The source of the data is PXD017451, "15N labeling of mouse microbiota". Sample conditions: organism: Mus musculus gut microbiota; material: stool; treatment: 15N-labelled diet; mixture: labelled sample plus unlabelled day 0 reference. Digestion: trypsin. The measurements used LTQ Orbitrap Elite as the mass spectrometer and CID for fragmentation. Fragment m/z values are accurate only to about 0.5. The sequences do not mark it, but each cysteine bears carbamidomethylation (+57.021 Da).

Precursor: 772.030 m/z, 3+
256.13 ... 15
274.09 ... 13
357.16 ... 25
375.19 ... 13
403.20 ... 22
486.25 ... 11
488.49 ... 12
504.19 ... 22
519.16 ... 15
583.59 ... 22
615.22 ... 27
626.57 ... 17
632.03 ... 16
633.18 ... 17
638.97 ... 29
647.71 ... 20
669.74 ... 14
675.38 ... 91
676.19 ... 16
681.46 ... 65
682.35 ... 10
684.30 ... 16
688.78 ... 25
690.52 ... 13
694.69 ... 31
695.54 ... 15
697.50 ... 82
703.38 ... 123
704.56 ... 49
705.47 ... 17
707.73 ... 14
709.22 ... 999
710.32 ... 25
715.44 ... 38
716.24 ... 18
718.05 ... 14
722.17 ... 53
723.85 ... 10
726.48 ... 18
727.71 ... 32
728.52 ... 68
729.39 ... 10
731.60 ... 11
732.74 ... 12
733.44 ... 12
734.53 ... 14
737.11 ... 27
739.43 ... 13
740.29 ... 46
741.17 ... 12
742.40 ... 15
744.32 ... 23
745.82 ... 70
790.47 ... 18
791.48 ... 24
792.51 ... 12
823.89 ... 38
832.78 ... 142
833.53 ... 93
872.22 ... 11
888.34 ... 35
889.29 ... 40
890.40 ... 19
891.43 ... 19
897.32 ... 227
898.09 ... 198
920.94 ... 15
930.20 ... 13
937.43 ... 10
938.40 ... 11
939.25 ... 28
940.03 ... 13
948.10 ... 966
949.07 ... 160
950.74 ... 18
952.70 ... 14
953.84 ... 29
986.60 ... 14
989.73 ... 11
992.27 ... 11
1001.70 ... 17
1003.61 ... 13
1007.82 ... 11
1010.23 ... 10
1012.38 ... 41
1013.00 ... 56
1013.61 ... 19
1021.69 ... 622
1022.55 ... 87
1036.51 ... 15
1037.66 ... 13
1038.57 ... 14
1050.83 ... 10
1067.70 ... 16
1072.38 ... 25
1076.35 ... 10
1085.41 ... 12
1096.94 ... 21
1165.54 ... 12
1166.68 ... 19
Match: NGTFTEEQIQ(+0.98)EFVDHFIMK
Assignment confidence: leaning, 80%
Observed mass: 2313.068 Da
Ions assigned: 403.20 = b4-NH3, 504.19 = b5-NH3, 583.59 = y9²⁺, 675.38 = y5, 676.19 = y5 isotope, 709.22 = y17-H2O³⁺, 832.78 = y13²⁺, 897.32 = y14²⁺, 948.10 = y15²⁺, 1021.69 = y16²⁺